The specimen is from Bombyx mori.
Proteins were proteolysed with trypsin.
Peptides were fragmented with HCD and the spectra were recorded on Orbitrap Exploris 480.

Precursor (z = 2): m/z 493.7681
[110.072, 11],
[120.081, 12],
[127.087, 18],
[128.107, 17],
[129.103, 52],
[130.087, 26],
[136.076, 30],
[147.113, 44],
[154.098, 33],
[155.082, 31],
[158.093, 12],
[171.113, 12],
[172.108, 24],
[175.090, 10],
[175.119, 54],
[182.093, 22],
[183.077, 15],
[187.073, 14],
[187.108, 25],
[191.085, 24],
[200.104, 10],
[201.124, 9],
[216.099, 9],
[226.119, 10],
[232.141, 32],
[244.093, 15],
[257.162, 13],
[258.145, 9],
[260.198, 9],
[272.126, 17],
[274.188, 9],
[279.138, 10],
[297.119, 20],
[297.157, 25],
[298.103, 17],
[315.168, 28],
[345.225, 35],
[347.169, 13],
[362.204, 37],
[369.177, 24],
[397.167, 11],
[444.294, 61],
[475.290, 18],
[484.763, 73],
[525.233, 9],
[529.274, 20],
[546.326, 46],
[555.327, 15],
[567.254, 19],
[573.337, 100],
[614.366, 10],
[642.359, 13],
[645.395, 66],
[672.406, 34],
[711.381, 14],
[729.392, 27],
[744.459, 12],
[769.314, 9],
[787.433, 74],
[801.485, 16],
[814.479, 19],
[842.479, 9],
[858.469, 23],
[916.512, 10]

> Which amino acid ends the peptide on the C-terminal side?
Arginine, i.e. R.

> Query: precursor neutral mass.
Neutral mass: 985.522 Da; formula: (m/z − 1.00728) × 2.

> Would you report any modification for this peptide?
Negative.

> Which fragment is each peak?
158.09 = y1-NH3, 171.11 = int VA, 172.11 = a2, 175.12 = y1, 182.09 = b2-H2O, 183.08 = b2-NH3, 187.07 = int AD, 200.10 = b2, 257.16 = y2-NH3, 274.19 = y2, 297.12 = b3-H2O, 298.10 = b3-NH3, 345.23 = y3, 444.29 = y4, 484.76 = parent-H2O²⁺, 525.23 = b5-H2O, 555.33 = y5-H2O, 573.34 = y5, 672.41 = y6, 787.43 = y7, 858.47 = y8

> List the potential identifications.
1. QADVEVAVR (confidence 0.99)

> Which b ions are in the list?
b2.

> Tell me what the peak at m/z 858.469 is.
m/z 858.469 is y8: the last 8 residues (ADVEVAVR), charge 1+.

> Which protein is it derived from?
NADP-dependent oxidoreductase domain-containing protein (A0A8R2R4L8), residues 100 to 108; it is shared, with other genes numbering 1.